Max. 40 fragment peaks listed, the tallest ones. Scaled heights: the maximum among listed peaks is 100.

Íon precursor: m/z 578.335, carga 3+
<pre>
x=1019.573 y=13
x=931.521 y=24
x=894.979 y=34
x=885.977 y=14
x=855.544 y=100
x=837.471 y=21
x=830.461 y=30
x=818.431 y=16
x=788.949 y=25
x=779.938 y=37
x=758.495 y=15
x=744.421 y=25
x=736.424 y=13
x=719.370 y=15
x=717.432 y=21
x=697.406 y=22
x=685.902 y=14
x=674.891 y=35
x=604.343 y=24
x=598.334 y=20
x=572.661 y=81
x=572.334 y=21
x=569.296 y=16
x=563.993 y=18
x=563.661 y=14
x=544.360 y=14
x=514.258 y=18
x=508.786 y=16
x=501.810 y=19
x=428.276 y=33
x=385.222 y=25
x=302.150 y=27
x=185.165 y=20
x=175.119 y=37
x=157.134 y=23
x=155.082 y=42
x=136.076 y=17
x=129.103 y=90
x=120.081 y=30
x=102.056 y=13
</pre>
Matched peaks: 175.119 = y1; 604.343 = y6; 717.432 = y7; 674.891 = y12++; 788.949 = y14++; 385.222 = b3; 598.334 = b5; 697.406 = b6; 508.786 = b8++; 685.902 = b12++; 736.424 = b13++; 779.938 = b14++; 1019.573 = y9-NH3; 572.334 = parent-H2O+++; 572.661 = parent-NH3+++; 136.076 = immonium Y
Suggested sequence: RLDNVVYRLGLATSR [0.99]
Mods: none | Molecular formula: C75H129N25O22 | Monoisotopic mass: 1731.9744 Da | Precursor neutral mass: 1731.983 Da | Order taken from the database: L2-D3, N4-V5, Y7-R8, G10-A12

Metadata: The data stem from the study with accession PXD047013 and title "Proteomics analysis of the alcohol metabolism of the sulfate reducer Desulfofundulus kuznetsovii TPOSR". The analysed material came from Desulfofundulus sp. TPOSR. Sample details: strain: TPOSR (DSM 110707); genome: GCF_011393055.1; material: cells; treatment: lactate (20 mM) as electron donor; time: mid-exponential phase. Protein cleavage by trypsin. The peptide ions were fragmented by HCD; the mass spectrometer was Orbitrap Exploris 480.